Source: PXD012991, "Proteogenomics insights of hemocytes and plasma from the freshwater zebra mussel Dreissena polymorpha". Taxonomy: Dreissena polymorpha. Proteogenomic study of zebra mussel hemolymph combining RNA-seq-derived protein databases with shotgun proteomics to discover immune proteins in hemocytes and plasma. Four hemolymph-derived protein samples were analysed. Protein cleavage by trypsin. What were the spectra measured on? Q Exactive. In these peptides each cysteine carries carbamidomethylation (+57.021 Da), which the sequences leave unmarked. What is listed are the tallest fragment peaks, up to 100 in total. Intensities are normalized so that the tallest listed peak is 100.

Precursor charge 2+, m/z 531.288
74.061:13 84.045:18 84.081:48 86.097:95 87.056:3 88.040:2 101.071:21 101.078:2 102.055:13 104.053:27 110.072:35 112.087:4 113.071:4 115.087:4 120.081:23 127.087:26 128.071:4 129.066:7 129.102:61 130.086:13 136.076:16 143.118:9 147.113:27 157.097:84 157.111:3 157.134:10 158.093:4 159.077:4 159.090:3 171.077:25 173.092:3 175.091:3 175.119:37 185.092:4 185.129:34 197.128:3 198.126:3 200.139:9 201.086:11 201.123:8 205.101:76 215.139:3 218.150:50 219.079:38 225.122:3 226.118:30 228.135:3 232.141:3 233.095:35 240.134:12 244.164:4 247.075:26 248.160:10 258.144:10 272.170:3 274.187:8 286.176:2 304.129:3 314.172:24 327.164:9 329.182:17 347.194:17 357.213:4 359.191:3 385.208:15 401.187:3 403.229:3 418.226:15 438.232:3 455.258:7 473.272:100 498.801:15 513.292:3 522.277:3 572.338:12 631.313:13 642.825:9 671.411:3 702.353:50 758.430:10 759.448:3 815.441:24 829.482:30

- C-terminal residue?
  Lysine (K).

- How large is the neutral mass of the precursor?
  1060.561 Da, obtained as 2 × (m/z − 1.00728).

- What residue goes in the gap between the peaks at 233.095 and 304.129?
  A gap of 71.034 fits alanine (A), residue mass 71.037.

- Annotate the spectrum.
  74.06 (a1), 84.05 (imm. Q-NH3), 84.08 (imm. K-NH3), 101.07 (imm. Q), 104.05 (imm. M), 129.10 (y1-H2O), 130.09 (y1-NH3), 147.11 (y1), 205.10 (a2), 233.10 (b2), 240.13 (internal-ASV-H2O), 248.16 (y2), 258.14 (internal-ASV), 286.18 (internal-SVV), 304.13 (b3), 327.16 (internal-PQT), 357.21 (internal-ASVV), 359.19 (y3-NH3), 455.26 (y4-H2O), 473.27 (y4), 522.28 (precursor-H2O++), 572.34 (y5), 671.41 (y6), 758.43 (y7), 829.48 (y8)

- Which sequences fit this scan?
  TMASVVPQTK (confidence 0.99)

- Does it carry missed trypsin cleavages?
  Missed cleavages: none.

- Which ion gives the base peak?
  The peak at m/z 473.272 is the ion y4, which here means the last 4 residues (PQTK), charge 1+.

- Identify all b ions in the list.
  b2 and b3.